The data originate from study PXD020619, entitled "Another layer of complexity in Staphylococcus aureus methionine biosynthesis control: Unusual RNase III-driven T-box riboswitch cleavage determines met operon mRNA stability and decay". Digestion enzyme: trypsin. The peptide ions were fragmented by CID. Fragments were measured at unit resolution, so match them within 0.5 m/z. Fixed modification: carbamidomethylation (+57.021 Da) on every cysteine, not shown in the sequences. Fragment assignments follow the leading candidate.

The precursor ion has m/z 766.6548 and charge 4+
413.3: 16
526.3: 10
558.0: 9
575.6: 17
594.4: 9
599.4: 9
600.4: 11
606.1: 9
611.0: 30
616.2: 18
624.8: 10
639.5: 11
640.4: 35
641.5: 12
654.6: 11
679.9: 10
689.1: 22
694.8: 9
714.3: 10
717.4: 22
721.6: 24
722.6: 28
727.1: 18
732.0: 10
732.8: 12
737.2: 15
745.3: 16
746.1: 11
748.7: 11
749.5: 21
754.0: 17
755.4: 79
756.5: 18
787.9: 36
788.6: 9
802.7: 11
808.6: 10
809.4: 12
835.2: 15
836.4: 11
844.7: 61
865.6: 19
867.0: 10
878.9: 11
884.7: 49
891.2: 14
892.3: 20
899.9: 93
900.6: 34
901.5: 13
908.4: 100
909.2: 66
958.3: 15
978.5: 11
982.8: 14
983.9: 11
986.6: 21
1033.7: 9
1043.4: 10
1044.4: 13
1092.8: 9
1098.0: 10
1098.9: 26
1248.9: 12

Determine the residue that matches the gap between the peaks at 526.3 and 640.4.
Taking the difference yields 114.1, in agreement with asparagine (N), residue mass 114.0.

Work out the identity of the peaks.
| m/z | ion |
|---|---|
| 413.3 | y3 +LDR(+10) |
| 526.3 | y4 +L |
| 640.4 | y5 +N |
| 755.4 | y6 +D |
| 654.6 | y11++ |
| 722.6 | y12++ +K(+8) |
| 787.9 | y13++ +M |
| 844.7 | y14++ +L |
| 908.4 | y15++ +Q |
| 958.3 | y16++ +V |
| 986.6 | y17++ +G |
| 1043.4 | y18++ +N |
| 721.6 | b7 |
| 978.5 | b9 +EQ |
| 689.1 | b13++ |
| 884.7 | b24+++ |
| 606.1 | y10++ or y15+++ |
| 1098.9 | b20++ or y19-H2O++ |
| 641.5 | y5 isotope |
| 756.5 | y6 isotope |

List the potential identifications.
VDK(+8)GLAEEQNGVQLMK(+8)PIDNLDNLLDR(+10) (confidence 99%)